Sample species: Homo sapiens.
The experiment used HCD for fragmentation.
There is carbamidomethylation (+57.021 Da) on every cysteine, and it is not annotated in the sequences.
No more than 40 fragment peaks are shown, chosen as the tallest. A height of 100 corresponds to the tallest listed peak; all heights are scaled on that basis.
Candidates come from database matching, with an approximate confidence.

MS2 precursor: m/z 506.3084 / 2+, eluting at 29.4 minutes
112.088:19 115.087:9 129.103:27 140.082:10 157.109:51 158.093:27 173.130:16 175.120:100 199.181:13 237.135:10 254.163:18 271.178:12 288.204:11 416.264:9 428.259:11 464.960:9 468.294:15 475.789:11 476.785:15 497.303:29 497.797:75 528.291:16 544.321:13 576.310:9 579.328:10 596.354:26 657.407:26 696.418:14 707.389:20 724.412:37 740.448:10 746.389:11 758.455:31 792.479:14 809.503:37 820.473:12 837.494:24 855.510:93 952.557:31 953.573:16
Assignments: 175.120 -> y1, 288.204 -> y2, 416.264 -> y3, 544.321 -> y4, 657.407 -> y5, 758.455 -> y6, 855.510 -> y7, 428.259 -> y7++, 254.163 -> b2, 468.294 -> b4, 596.354 -> b5, 724.412 -> b6, 837.494 -> b7, 157.109 -> y1-H2O, 158.093 -> y1-NH3, 271.178 -> y2-NH3, 740.448 -> y6-H2O, 237.135 -> b2-NH3, 579.328 -> b5-NH3, 707.389 -> b6-NH3, 820.473 -> b7-NH3, 696.418 -> a6, 809.503 -> a7, 497.303 -> parent-H2O++, 497.797 -> parent-NH3++, 112.088 -> imm R-NH3
First choice: RPTLQQLR (prob. 99%)
Mods: none | Calculated monoisotopic mass: 1010.5985 Da | Precursor error: +3.7 ppm | Bond coverage: 7 of 7 | Protein: FERM domain-containing protein 1 (FRMD1, Q8N878) | Protein positions: 335-342 | Observed mass: 1010.602 Da